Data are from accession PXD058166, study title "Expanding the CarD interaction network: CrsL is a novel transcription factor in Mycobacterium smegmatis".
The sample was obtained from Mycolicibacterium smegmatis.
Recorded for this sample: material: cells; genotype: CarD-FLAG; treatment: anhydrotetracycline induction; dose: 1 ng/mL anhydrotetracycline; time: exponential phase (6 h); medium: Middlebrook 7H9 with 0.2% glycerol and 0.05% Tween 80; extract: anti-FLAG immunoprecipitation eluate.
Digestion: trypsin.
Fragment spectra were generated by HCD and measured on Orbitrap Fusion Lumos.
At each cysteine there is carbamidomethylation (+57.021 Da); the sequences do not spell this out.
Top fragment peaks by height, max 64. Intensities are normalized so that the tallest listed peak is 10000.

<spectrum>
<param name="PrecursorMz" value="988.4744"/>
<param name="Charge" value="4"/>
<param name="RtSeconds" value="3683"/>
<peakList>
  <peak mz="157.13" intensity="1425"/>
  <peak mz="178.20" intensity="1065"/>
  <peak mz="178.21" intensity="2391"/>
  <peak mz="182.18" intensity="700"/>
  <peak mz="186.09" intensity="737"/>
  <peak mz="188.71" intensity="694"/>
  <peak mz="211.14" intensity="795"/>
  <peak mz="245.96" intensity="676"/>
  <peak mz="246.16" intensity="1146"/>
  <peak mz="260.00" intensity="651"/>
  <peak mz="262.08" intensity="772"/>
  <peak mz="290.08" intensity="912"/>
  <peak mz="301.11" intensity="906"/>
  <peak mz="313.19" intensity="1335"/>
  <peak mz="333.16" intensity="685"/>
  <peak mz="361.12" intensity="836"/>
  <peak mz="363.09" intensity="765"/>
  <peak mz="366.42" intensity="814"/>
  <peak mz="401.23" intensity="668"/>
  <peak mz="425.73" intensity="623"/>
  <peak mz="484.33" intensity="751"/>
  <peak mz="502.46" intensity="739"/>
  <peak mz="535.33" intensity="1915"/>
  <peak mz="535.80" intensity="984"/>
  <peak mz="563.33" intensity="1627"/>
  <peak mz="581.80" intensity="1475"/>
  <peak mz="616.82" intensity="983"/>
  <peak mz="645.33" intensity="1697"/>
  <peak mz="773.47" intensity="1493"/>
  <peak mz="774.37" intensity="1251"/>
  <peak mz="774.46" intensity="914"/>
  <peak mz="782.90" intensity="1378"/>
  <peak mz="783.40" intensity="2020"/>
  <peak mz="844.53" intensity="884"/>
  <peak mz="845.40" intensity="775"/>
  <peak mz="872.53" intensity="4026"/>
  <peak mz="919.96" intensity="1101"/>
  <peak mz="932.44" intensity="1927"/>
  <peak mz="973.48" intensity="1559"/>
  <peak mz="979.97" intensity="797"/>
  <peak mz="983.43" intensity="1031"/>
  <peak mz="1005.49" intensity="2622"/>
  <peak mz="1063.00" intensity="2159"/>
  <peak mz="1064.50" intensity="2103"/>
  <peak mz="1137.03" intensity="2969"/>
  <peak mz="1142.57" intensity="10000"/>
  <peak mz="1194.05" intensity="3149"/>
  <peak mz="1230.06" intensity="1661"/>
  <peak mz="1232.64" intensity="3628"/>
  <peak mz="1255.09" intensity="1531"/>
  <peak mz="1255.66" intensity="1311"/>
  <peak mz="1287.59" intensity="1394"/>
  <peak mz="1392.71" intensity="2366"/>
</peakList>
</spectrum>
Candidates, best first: {"AIQLHPLVCEAFNADFDGDQM(+15.99)AVHLPLSAEAQAEAR": "90%"}
PTMs: oxidation on M21
Chemical formula: C171H264N48O56S2
Mass error: -1.1 ppm
Bond coverage: 16 of 35
Protein match: DNA-directed RNA polymerase subunit beta' (rpoC, A0QS66)
Residues whose order the peaks leave open: A1-Q3, L4-H5, P6-L7, C9-A11, F12-A14, D15-F16, G18-V23, P26-L27, A31-E34, A35-R36
Annotated peaks: a2 (157.13); int. NA (186.09); int. PL (211.14); y2 (246.16); int. CE-CO (262.08); int. CE (290.08); int. NAD (301.11); b3 (313.19); int. AFN (333.16); int. CEA (361.12); a5 (535.33); b5 (563.33); b11^2 (616.82); y6 (645.33); b7 (773.47); y7 (774.37); b14^2 (782.90); b14^2+i (783.40); a8 (844.53); y8 (845.40); b8 (872.53); y9 (932.44); y19-CH4SO^2 (973.48); y19^2 (1005.49); y20^2 (1063.00); y11 (1142.57); y22^2 (1194.05); b11 (1232.64); y12 (1255.66); y13 (1392.71)